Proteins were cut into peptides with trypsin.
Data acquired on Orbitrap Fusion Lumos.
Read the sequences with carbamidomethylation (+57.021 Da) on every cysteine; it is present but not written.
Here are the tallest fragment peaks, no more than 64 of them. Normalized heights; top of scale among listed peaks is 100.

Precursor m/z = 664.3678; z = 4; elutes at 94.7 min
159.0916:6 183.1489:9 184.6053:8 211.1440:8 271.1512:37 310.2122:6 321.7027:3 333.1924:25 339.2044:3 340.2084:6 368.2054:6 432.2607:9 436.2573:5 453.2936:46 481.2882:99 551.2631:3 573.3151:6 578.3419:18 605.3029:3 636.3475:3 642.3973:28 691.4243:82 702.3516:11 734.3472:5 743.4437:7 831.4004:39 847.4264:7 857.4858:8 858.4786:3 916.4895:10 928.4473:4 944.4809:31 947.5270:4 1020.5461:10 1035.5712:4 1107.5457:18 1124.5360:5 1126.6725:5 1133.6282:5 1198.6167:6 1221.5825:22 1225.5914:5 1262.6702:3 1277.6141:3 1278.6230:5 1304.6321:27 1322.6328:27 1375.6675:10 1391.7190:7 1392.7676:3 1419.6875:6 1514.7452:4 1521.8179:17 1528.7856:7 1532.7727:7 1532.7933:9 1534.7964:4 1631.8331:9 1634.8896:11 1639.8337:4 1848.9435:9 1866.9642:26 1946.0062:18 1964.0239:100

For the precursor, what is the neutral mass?
Using (m/z − 1.00728) × 4, the mass is 2653.442 Da.

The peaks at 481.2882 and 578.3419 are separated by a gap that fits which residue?
Taking the difference yields 97.0537, in agreement with proline (P), residue mass 97.0528.

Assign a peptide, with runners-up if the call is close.
RNPLPLPPIQHEELYNTPLVWK, probability 0.99

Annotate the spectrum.
159.0916 immonium W, 183.1489 PL-CO internal, 184.6053 b3^2+, 211.1440 PL internal, 271.1512 b2, 310.2122 PLV internal, 321.7027 y5^2+, 333.1924 y2, 339.2044 PIQ internal, 340.2084 a3, 368.2054 b3, 432.2607 y3, 436.2573 PPIQ internal, 453.2936 a4, 481.2882 b4, 573.3151 PPIQH internal, 578.3419 b5, 605.3029 PIQHE internal, 642.3973 y5, 691.4243 b6, 702.3516 PPIQHE internal, 734.3472 PIQHEE internal, 743.4437 y6, 857.4858 y7, 1020.5461 y8, 1126.6725 b10, 1133.6282 y9, 1262.6702 y10, 1391.7190 y11, 1392.7676 b12, 1521.8179 b13, 1528.7856 y12, 1634.8896 b14, 1848.9435 y15-H2O, 1866.9642 y15, 1946.0062 y16-H2O, 1964.0239 y16

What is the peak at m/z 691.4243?
That peak, m/z 691.4243, is b6: the first 6 residues (RNPLPL), charge 1+.